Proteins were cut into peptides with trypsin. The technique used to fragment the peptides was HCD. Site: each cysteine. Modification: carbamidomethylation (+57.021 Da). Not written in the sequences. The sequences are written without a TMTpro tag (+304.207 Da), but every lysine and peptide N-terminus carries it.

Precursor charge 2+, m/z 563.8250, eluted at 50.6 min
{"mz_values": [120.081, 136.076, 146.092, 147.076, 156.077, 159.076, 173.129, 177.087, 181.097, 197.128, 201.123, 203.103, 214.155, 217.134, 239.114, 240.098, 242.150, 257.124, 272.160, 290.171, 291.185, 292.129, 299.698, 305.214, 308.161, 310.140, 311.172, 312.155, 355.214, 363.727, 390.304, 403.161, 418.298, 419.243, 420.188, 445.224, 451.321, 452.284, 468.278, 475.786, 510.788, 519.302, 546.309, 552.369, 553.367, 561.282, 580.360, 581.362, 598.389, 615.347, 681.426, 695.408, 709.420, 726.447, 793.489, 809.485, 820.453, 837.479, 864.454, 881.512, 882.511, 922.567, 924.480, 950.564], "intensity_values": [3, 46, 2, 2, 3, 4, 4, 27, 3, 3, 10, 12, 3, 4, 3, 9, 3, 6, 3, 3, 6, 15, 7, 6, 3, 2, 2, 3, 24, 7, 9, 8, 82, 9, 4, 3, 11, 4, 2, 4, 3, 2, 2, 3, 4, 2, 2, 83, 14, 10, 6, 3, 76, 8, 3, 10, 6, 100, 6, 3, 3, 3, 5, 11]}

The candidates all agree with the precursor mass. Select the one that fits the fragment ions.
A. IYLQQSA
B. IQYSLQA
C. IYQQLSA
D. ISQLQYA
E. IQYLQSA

Best fit: C

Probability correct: 0.95
Matched peaks: 177.09 is y2+ +SA, 290.17 is y3+ +L, 418.30 is b1+ +I, 581.36 is b2+ +Y, 709.42 is b3+ +Q, 837.48 is b4+ +Q, 950.56 is b5+ +L, 159.08 is y2-H2O+, 272.16 is y3-H2O+, 820.45 is b4-NH3+, 390.30 is a1+, 553.37 is a2+, 681.43 is a3+, 809.49 is a4+, 922.57 is a5+, 173.13 is int(LS-CO), 201.12 is int(LS), 214.16 is int(QL-CO), 242.15 is int(QL), 257.12 is int(QQ), 292.13 is int(YQ), 420.19 is int(YQQ), 136.08 is imm Y, 305.21 is tag ion